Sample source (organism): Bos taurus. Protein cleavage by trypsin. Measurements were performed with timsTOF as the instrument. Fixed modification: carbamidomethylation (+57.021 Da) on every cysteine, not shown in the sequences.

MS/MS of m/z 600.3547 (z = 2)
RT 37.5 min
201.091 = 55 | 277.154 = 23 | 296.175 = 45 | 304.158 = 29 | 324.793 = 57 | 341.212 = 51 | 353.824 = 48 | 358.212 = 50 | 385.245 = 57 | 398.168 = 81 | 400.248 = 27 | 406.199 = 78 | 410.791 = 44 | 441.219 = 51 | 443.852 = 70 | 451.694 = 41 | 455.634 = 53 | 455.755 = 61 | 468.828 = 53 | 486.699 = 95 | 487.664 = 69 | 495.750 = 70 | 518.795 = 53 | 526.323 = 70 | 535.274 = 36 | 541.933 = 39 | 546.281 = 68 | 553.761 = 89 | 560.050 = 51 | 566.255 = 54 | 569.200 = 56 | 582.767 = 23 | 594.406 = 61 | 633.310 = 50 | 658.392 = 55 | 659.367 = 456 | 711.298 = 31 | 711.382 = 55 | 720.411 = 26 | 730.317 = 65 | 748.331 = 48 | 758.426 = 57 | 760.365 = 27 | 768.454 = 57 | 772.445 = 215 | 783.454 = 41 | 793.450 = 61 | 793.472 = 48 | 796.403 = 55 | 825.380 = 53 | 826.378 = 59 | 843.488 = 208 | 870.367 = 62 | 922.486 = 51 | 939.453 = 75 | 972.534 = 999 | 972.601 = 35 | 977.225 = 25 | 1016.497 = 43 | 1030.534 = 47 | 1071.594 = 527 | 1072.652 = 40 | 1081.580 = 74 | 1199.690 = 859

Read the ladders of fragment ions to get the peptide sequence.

With a charge of 2+, the precursor at m/z 600.3547 amounts to 1198.695 Da as a neutral molecule.

Series: y; read from: C-terminus; start: water plus a proton (19.018):
y2 304.158: +285.140 = a gap (could be E + R, or V + W, in either order)
y4 546.281: +242.123 = a gap (could be E + L/I, or K + N, in either order)
y5 659.367: +113.086 = L/I
y6 772.445: +113.078 = L/I
y7 843.488: +71.043 = A
y8 972.534: +129.046 = E
y9 1071.594: +99.060 = V
MH+ minus the last y ion: 128.11 = K

Result: KVEALL<242.123><285.140>, incomplete where a mass is shown. I and L are not distinguished.

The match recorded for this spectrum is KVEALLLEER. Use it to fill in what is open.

242.123 Da is LE, whose residues add up to 242.127.
285.140 Da is ER, whose residues add up to 285.144.
The whole peptide comes to 1198.692 Da, against 1198.695 measured.

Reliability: 0.99
Identified fragments: 304.16 = y2, 546.28 = y4, 659.37 = y5, 772.45 = y6, 843.49 = y7, 972.53 = y8, 1071.59 = y9, 1199.69 = precursor